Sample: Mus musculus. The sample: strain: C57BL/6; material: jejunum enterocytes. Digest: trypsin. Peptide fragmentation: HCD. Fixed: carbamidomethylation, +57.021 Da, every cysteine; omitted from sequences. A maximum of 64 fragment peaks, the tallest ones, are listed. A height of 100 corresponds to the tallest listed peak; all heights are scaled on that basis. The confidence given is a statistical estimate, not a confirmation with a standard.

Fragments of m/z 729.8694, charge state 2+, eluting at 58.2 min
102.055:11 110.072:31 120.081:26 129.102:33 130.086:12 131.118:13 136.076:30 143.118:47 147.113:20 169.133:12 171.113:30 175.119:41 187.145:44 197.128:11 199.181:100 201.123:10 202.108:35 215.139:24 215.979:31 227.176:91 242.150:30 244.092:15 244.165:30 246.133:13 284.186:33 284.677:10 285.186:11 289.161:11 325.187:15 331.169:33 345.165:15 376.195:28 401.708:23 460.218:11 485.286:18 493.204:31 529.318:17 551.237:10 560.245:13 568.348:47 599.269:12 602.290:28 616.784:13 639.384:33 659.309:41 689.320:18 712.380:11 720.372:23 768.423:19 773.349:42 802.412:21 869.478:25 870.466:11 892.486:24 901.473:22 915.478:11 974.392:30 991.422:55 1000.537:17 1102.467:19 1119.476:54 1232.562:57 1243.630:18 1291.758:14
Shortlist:
- LIIQW[+31.9898]NGPESNR [fairly high]
Mods: dioxidation on W5; Formula: C63H99N19O21; Theoretical neutral mass: 1457.7263 Da; Matched intensity: 39%; Backbone bonds with an ion: 9 of 11; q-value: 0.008; Protein match: Villin-1 (Vil1, Q62468); Location: 173-184; Organism: Mus musculus; Measured neutral mass: 1457.724 Da; Residues the ladder does not order: P8-E9
Marked peaks:
* 199.18 = a2
* 227.18 = b2
* 1232.56 = y10
* 991.42 = y8
* 1119.48 = y9
* 773.35 = y7
* 175.12 = y1
* 659.31 = y6
* 974.39 = y8-NH3
* 376.20 = y3
* 602.29 = y5
* 1102.47 = y9-NH3
* 560.25 = y9^2
* 616.78 = y10^2
* 460.22 = internal-IQW[+31.9898]
* 102.06 = immonium E
* 289.16 = y2
* 551.24 = y9-H2O^2